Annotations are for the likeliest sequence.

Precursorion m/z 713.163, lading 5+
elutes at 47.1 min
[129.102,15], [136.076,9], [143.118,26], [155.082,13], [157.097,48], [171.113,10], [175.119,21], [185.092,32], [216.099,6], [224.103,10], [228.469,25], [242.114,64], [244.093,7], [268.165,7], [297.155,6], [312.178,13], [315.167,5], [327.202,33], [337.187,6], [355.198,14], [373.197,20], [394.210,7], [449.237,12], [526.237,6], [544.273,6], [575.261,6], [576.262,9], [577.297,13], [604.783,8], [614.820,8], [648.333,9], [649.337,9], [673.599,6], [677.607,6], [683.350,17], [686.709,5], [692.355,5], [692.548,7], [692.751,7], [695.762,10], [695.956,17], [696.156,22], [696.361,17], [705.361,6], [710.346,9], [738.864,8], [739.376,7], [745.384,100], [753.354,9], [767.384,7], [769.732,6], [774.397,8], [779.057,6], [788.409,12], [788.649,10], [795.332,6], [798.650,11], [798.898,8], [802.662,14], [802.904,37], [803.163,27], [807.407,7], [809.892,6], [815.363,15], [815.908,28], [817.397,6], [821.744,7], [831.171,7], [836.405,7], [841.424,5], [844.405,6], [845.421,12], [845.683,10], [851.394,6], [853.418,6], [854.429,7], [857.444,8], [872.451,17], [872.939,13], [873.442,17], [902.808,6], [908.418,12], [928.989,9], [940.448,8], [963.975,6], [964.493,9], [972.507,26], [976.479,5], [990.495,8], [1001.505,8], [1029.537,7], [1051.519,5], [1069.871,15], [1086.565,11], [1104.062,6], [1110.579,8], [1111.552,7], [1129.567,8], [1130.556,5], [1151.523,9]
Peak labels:
175.12: y1
312.18: y2
449.24: y3
577.30: y4
648.33: y5
745.38: y6
373.20: y6^2
873.44: y7
1001.51: y8
1129.57: y9
614.82: y10^2
683.35: y11^2
815.91: y13^2
544.27: y13^3
872.45: y14^2
928.99: y15^2
972.51: y16^2
1086.57: y18^2
902.81: y23^3
1069.87: y30^3
185.09: b2
242.11: b3
355.20: b4
575.26: b14^2
753.35: b17^2
809.89: b18^2
853.42: b19^2
854.43: b26^3
738.86: y12-NH3^2
224.10: b3-H2O
337.19: b4-H2O
394.21: b5-H2O
844.41: b19-H2O^2
157.10: a2
327.20: a4
143.12: internal-GL-CO
155.08: internal-PG
171.11: internal-GL
216.10: internal-QD-CO
244.09: internal-QD
268.17: internal-PGL
297.16: internal-QPA
Candidates: {"SPGLGGGEGGSHGVIQDLSILHQHVQQQPAQHHR": 0.99}
Monoisotopic mass: 3560.7734 Da
Share of listed intensity explained: 55%
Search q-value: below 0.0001
Protein's organism: Homo sapiens
Measured neutral mass: 3560.779 Da
Stretches of unproven order: S1-P2, G5-S11, H12-V14, I15-Q16, H22-Q23

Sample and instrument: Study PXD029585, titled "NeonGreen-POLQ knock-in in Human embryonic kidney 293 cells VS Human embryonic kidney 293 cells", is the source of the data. The specimen is from Homo sapiens. The sample: strain: HEK-293T; material: nuclear extract; extract: mNeonGreen-Trap immunoprecipitation. Digest: trypsin. Acquisition: HCD on Orbitrap Exploris 480.